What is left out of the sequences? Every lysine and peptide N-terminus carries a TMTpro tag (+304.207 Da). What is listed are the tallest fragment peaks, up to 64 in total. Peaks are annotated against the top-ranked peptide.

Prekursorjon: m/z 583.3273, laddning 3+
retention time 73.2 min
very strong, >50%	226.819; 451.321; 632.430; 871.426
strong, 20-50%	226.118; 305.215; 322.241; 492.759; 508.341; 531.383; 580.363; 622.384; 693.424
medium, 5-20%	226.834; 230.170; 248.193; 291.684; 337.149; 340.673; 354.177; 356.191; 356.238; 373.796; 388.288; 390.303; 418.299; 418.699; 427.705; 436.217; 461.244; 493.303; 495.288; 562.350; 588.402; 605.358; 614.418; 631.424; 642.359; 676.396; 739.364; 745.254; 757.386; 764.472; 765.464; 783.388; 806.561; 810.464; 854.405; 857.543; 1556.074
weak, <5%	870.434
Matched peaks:
* 451.321 = y1
* 508.341 = y2
* 622.384 = y3
* 693.424 = y4
* 495.288 = b1
* 642.359 = b2
* 757.386 = b3
* 871.426 = b4
* 605.358 = y3-NH3
* 676.396 = y4-NH3
* 854.405 = b4-NH3
* 305.215 = cleaved tag
Candidate peptides:
- W(kyn)FDNLAANGK: 90%
Chemical formula: C67[13C]14H124N16[15N]4O22
Monoisotopic mass: 1746.9550 Da
Precursor mass error: +2.9 ppm
Share of listed intensity explained: 34%
Precursor neutral mass: 1746.960 Da
Stretches of unproven order: L5-A6

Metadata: Peptides were produced with trypsin as the protease. The experiment used Orbitrap Fusion Lumos as its mass spectrometer.